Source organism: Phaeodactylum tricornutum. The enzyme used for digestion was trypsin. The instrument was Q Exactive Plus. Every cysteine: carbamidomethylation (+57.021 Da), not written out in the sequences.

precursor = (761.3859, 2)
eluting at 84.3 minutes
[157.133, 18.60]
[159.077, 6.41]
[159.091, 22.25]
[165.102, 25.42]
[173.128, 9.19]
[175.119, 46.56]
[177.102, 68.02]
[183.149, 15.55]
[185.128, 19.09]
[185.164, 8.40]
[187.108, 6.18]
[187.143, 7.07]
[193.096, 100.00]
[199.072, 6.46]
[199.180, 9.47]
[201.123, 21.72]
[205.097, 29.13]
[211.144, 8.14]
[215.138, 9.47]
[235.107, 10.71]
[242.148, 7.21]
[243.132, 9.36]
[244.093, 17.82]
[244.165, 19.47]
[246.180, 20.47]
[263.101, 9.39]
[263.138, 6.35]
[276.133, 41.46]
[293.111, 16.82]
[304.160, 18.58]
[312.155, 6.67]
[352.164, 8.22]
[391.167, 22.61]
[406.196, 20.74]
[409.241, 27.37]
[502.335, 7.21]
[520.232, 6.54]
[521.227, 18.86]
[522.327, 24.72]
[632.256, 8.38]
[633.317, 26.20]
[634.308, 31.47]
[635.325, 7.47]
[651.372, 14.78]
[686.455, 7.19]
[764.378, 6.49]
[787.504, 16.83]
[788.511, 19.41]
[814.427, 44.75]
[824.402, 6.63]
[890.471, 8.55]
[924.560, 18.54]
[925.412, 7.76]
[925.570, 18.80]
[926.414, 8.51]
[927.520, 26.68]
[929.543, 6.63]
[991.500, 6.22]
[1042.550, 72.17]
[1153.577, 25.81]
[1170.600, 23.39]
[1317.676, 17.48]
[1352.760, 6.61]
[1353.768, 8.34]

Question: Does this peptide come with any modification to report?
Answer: None.

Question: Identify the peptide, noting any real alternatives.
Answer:
  GFFQDLYELYVK, 99%

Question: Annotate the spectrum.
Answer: y2 (246.180); y3 (409.241); y4 (522.327); y5 (651.372); y6 (814.427); y7 (927.520); y8 (1042.550); y9 (1170.600); y10 (1317.676); b2 (205.097); b3 (352.164); y9-NH3 (1153.577); a2 (177.102); LYE internal (406.196)

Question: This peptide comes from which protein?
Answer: Uncharacterized protein (PTTT1_LOCUS28017, A0A8J9T5I1), residues 35 to 46.